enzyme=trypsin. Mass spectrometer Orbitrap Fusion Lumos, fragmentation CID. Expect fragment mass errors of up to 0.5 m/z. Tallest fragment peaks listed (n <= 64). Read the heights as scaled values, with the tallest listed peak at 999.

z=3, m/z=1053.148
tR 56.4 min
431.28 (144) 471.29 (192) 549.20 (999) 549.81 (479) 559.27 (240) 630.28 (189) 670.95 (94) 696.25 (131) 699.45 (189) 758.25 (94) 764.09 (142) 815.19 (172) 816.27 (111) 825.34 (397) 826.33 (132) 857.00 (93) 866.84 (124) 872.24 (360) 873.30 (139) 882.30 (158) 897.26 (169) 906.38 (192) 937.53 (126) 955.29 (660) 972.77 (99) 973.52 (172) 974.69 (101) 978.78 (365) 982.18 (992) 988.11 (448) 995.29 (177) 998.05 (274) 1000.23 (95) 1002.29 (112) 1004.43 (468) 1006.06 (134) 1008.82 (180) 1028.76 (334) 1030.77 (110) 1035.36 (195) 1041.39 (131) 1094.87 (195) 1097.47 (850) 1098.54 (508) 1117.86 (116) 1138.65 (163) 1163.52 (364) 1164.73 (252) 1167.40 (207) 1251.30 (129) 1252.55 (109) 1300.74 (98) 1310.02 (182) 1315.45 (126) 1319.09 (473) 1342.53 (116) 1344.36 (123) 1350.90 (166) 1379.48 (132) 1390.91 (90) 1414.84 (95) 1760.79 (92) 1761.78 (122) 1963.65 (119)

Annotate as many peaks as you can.
431.28 = y5; 471.29 = b2; 549.20 = y15 2+; 559.27 = y7; 630.28 = y8; 670.95 = y18 2+; 696.25 = b5; 699.45 = y19 2+; 758.25 = y10; 764.09 = y20 2+; 825.34 = b6; 826.33 = b6 isotope; 857.00 = y22 2+; 872.24 = y12; 873.30 = y12 isotope; 882.30 = b7; 982.18 = b19-H3PO4 2+; 998.05 = y24 2+; 1030.77 = b19 2+ or b20-H3PO4 2+; 1097.47 = y15; 1098.54 = y15 isotope; 1117.86 = y28-H3PO4 2+; 1138.65 = y27 2+; 1163.52 = b10; 1167.40 = y28 2+; 1251.30 = b27-H3PO4 2+; 1344.36 = y32 2+; 1350.90 = b30-H3PO4 2+; 1414.84 = b32-H3PO4 2+; 1760.79 = b15; 1761.78 = b15 isotope

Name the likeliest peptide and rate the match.
(tmt)-QLPGAEGPAIS(ph)DGEEGGGEPGAGGGAAGAAGAGR (99%)

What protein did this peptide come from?
La-related protein 1 (LARP1, Q6PKG0), residues 80 to 113.

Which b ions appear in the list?
b2, b5, b6, b7, b10 and b15.

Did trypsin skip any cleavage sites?
None present.